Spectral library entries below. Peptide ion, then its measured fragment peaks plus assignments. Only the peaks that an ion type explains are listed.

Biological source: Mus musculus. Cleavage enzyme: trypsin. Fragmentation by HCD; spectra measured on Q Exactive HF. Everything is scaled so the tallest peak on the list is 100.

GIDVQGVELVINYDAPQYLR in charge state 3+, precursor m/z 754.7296
101.071=20 immonium Q
102.055=16 immonium E
129.102=32 int. GV-CO
136.075=73 immonium Y
143.118=61 a2
157.096=9 int. GV
171.112=39 b2
175.118=28 y1
213.159=12 int. LV
215.138=12 int. EL-CO
226.118=18 int. PQ
228.134=33 int. VQ
243.134=17 int. EL
250.118=14 int. NY-CO
278.112=9 int. NY
279.096=10 int. YD
285.154=13 int. VQG
286.139=71 b3
342.203=9 int. VEL
399.222=13 int. GVEL
579.323=15 y4
676.376=90 y5
747.412=100 y6
798.394=15 b8
862.437=82 y7
911.481=14 b9
1025.504=37 y8
1139.542=46 y9
1252.622=27 y10
Confidence: 99%

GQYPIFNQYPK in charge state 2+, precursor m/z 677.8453
101.071=17 immonium Q
120.081=59 immonium F
129.102=87 y1-H2O
130.086=22 y1-NH3
136.076=68 immonium Y
147.113=36 y1
158.092=13 a2
169.060=38 b2-NH3
183.149=35 int. PI-CO
186.087=100 b2
211.144=14 int. PI
226.154=9 y2-H2O
244.165=33 y2
349.150=9 b3
407.228=8 y3
600.314=8 int. PIFNQ
649.327=9 y5
763.375=13 int. PIFNQY
796.397=32 y6
909.481=11 y7
1006.532=37 y8
Confidence: 99%

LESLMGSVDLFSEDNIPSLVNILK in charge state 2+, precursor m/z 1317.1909
104.053=11 immonium M
120.081=9 immonium F
129.102=17 y1-H2O
215.139=9 a2
228.134=10 int. NI
243.134=17 b2
260.196=14 y2
298.175=9 int. IPS
312.155=29 b3-H2O
330.165=14 b3
397.242=12 int. PSLV
425.240=7 b4-H2O
487.323=23 y4
511.288=9 int. PSLVN
586.392=18 y5
624.370=21 int. PSLVNI
883.560=100 y8
1110.687=11 y10
1225.707=11 y11
1441.776=20 y13
1588.846=9 y14
Confidence: 99%